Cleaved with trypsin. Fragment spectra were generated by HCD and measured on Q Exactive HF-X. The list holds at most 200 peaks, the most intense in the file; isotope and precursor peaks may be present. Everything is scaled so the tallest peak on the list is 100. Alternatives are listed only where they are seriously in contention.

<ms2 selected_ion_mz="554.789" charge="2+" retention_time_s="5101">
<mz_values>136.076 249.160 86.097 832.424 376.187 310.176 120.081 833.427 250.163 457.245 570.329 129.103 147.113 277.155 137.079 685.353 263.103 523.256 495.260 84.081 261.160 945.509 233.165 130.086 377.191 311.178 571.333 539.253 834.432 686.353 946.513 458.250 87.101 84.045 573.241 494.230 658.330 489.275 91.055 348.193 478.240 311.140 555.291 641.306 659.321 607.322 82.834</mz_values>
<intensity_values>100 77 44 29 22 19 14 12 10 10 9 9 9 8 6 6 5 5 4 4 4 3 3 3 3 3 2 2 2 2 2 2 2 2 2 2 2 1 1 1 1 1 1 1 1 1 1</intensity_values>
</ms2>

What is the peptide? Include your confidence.
YIFDLFYK [confident]

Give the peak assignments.
y1 = 147.113, y2 = 310.176, y3 = 457.245, y4 = 570.329, y5 = 685.353, y6 = 832.424, y7 = 945.509, b2 = 277.155, b4 = 539.253, y1-H2O = 129.103, y1-NH3 = 130.086, a2 = 249.160, internal IF-CO = 233.165, internal IF = 261.160, internal FD = 263.103, internal FY = 311.140, internal IFD = 376.187, internal IFDL = 489.275, internal FDLF = 523.256, Imm-K-NH3 = 84.081, Imm-L/I = 86.097, Imm-F = 120.081, Imm-Y = 136.076, Imm-L/I iso1 = 87.101, Imm-Y iso1 = 137.079, a2 iso1 = 250.163, y2 iso1 = 311.178, internal IFD iso1 = 377.191, y3 iso1 = 458.250, y4 iso1 = 571.333, y5 iso1 = 686.353, y6 iso1 = 833.427, y6 iso2 = 834.432, y7 iso1 = 946.513

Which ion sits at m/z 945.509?
m/z 945.509 is assigned as y7, that is, the last 7 residues (IFDLFYK), charge 1+.

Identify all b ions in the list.
b2 and b4.

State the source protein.
Protein BUD31 homolog (Bud31, Q6PGH1), residues 59 to 66.